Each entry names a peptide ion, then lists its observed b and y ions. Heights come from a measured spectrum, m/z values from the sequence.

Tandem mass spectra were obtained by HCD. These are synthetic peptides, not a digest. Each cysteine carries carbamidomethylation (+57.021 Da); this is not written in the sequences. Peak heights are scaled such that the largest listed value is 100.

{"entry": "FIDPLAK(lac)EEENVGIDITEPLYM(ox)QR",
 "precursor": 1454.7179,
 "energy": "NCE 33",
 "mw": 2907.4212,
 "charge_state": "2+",
 "masses": [175.119, 261.160, 303.178, 376.187, 450.213, 586.324, 613.276, 657.361, 726.360, 726.364, 823.413, 857.477, 952.456, 1053.503, 1218.602, 1281.614, 1451.720],
 "heights": [40, 18, 19, 44, 20, 15, 19, 35, 32, 32, 100, 24, 25, 31, 62, 35, 51],
 "annotation": ["y1", "b2", "y2", "b3", "y3", "b5", "y4", "b6", "y5", "y12++", "y6", "b7", "y7", "y8", "y20++", "y10", "y12"]}

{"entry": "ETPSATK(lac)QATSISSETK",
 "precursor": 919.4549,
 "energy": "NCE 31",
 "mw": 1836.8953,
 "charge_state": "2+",
 "masses": [147.113, 231.098, 248.160, 377.203, 415.182, 458.225, 464.235, 486.219, 493.743, 551.267, 587.267, 626.325, 664.351, 676.849, 687.841, 731.357, 751.383, 755.883, 787.383, 804.410, 852.431, 854.934, 915.442, 923.468, 986.479, 1051.527, 1087.527, 1251.643, 1352.690, 1423.728, 1510.760, 1607.812],
 "heights": [10, 10, 21, 4, 2, 47, 15, 100, 1, 42, 16, 4, 16, 4, 1, 1, 28, 2, 26, 79, 31, 5, 1, 40, 2, 39, 1, 23, 21, 8, 4, 9],
 "annotation": ["y1", "b2", "y2", "y3", "b4", "b8++", "y4", "b5", "b9++", "y5", "b6", "y11++", "y6", "y12++", "b13++", "b14++", "y7", "y14++", "b7", "y15++", "y8", "y16++", "b8", "y9", "b9", "y10", "b10", "y11", "y12", "y13", "y14", "y15"]}

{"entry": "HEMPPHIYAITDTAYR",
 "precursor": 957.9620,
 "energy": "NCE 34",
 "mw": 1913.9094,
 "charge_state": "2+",
 "masses": [175.119, 267.109, 338.182, 398.149, 510.267, 625.294, 662.338, 710.865, 726.342, 729.314, 759.391, 824.911, 839.426, 842.398, 910.463, 1073.526, 1186.610, 1323.669, 1420.722, 1517.775, 1648.815],
 "heights": [36, 79, 14, 33, 65, 9, 24, 25, 14, 10, 100, 10, 16, 13, 30, 100, 54, 28, 62, 88, 18],
 "annotation": ["y1", "b2", "y2", "b3", "y4", "y5", "y11++", "y12++", "y6", "b6", "y13++", "y14++", "y7", "b7", "y8", "y9", "y10", "y11", "y12", "y13", "y14"]}

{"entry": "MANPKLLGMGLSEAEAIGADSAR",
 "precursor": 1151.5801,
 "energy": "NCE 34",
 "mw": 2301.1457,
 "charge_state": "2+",
 "masses": [175.119, 246.156, 333.188, 448.215, 519.252, 576.274, 689.358, 760.395, 889.437, 960.474, 1089.517, 1176.549, 1289.633, 1346.655, 1477.695, 1534.717, 1647.801, 1760.885],
 "heights": [29, 4, 41, 12, 7, 86, 21, 37, 15, 33, 17, 55, 16, 90, 21, 100, 46, 18],
 "annotation": ["y1", "y2", "y3", "y4", "y5", "y6", "y7", "y8", "y9", "y10", "y11", "y12", "y13", "y14", "y15", "y16", "y17", "y18"]}

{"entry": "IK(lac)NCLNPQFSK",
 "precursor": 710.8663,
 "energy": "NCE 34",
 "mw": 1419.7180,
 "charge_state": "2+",
 "masses": [147.113, 234.145, 314.207, 381.213, 428.250, 509.272, 606.325, 720.367, 833.452],
 "heights": [26, 23, 41, 31, 11, 8, 100, 27, 17],
 "annotation": ["y1", "y2", "b2", "y3", "b3", "y4", "y5", "y6", "y7"]}

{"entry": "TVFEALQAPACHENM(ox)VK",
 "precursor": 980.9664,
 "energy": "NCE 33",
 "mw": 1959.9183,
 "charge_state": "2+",
 "masses": [147.113, 201.123, 246.181, 348.192, 477.234, 507.260, 548.271, 636.302, 661.356, 773.361],
 "heights": [19, 100, 11, 28, 51, 12, 54, 14, 17, 20],
 "annotation": ["y1", "b2", "y2", "b3", "b4", "y4", "b5", "y5", "b6", "y6"]}